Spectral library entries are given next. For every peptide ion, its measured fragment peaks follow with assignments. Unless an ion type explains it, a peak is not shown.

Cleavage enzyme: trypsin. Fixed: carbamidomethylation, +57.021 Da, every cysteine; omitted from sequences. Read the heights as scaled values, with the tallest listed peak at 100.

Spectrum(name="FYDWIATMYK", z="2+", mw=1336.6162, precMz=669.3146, MZ=[104.053, 120.081, 129.102, 130.086, 136.076, 147.113, 159.092, 233.095, 268.165, 272.175, 274.118, 279.097, 283.144, 286.175, 300.171, 302.113, 310.176, 311.138, 371.208, 415.198, 417.214, 426.166, 441.216, 465.177, 467.195, 486.233, 542.264, 584.248, 595.289, 612.244, 613.300, 726.384, 912.464, 1009.490, 1027.489, 1190.561], intensity=[2, 100, 13, 6, 81, 12, 13, 2, 2, 2, 6, 4, 79, 2, 1, 11, 21, 14, 2, 9, 2, 24, 14, 1, 2, 4, 21, 2, 4, 2, 33, 24, 20, 4, 38, 8], label=["immonium M", "immonium F", "y(1)-H2O", "y(1)-NH3", "immonium Y", "y(1)", "immonium W", "internal TM", "internal IAT-H2O", "internal WI-CO", "internal DW-CO", "internal YD", "a(2)", "internal IAT", "internal WI", "internal DW", "y(2)", "b(2)", "internal WIA", "internal DWI", "internal IATM", "b(3)", "y(3)", "internal YDW", "internal ATMY", "internal DWIA", "y(4)", "a(4)", "y(5)-H2O", "b(4)", "y(5)", "y(6)", "y(7)", "y(8)-H2O", "y(8)", "y(9)"])
Chance of being right: 0.99

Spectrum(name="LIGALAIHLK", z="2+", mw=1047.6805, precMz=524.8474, MZ=[110.071, 129.102, 130.086, 143.118, 147.113, 157.133, 171.112, 185.128, 199.180, 223.155, 227.175, 242.149, 251.150, 260.196, 284.196, 313.186, 322.187, 327.238, 355.233, 364.233, 397.255, 510.338, 581.374, 694.462, 822.517, 935.600], intensity=[27, 39, 14, 9, 22, 11, 9, 7, 88, 7, 20, 11, 13, 7, 10, 7, 7, 3, 7, 3, 24, 11, 18, 14, 100, 7], label=["immonium H", "y(1)-H2O", "y(1)-NH3", "internal IG-CO", "y(1)", "internal AL-CO", "internal IG", "internal AL", "a(2)", "internal IH-CO", "b(2)", "internal IGA", "internal IH", "y(2)", "b(3)", "internal GALA", "internal AIH", "a(4)", "b(4)", "internal IHL", "y(3)", "y(4)", "y(5)", "y(6)", "y(8)", "y(9)"])
Chance of being right: 0.99

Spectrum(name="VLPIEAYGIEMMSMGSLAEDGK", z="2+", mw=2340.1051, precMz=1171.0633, MZ=[183.149, 185.165, 204.134, 211.144, 319.160, 340.186, 411.222, 448.204, 519.242, 719.360, 776.378, 843.460, 907.418, 994.448, 1125.487, 1256.527, 1385.567, 1498.659, 1555.675, 1718.729, 1789.767], intensity=[58, 14, 9, 46, 18, 100, 73, 18, 37, 12, 49, 16, 32, 61, 19, 36, 46, 12, 53, 32, 16], label=["internal LP-CO", "a(2)", "y(2)", "internal LP", "y(3)", "internal PIE", "internal PIEA", "y(4)", "y(5)", "y(7)", "y(8)", "b(8)", "y(9)", "y(10)", "y(11)", "y(12)", "y(13)", "y(14)", "y(15)", "y(16)", "y(17)"])
Chance of being right: 0.99

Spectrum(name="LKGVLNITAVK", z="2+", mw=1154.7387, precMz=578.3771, MZ=[129.102, 130.086, 147.113, 225.160, 242.186, 246.181, 270.181, 317.218, 341.218, 384.223, 418.265, 521.833, 531.350, 645.393, 758.476, 857.542, 896.555, 914.565, 1042.656], intensity=[100, 10, 17, 4, 8, 4, 3, 5, 11, 3, 9, 14, 3, 7, 12, 2, 2, 41, 3], label=["y(1)-H2O", "y(1)-NH3", "y(1)", "b(2)-NH3", "b(2)", "y(2)", "internal GVL", "y(3)", "internal LNI", "internal GVLN", "y(4)", "y(10)++", "y(5)", "y(6)", "y(7)", "y(8)", "y(9)-H2O", "y(9)", "y(10)"])
Chance of being right: 0.99

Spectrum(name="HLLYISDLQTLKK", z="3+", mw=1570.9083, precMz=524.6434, MZ=[101.071, 110.071, 129.102, 130.086, 136.076, 147.113, 173.129, 201.123, 223.155, 242.150, 249.159, 251.150, 275.207, 277.154, 346.223, 364.234, 489.338, 499.303, 527.298, 599.390, 600.371, 617.396, 640.380, 842.438, 845.508, 932.538], intensity=[6, 49, 100, 12, 56, 27, 10, 9, 29, 8, 19, 58, 25, 9, 23, 32, 27, 12, 86, 7, 11, 23, 33, 28, 9, 37], label=["immonium Q", "immonium H", "y(1)-H2O", "y(1)-NH3", "immonium Y", "y(1)", "internal IS-CO", "internal IS", "a(2)", "internal LQ", "internal LY-CO", "b(2)", "y(2)", "internal LY", "b(3)-H2O", "b(3)", "y(4)", "a(4)", "b(4)", "y(5)-H2O", "y(5)-NH3", "y(5)", "b(5)", "b(7)", "y(7)", "y(8)"])
Chance of being right: 0.99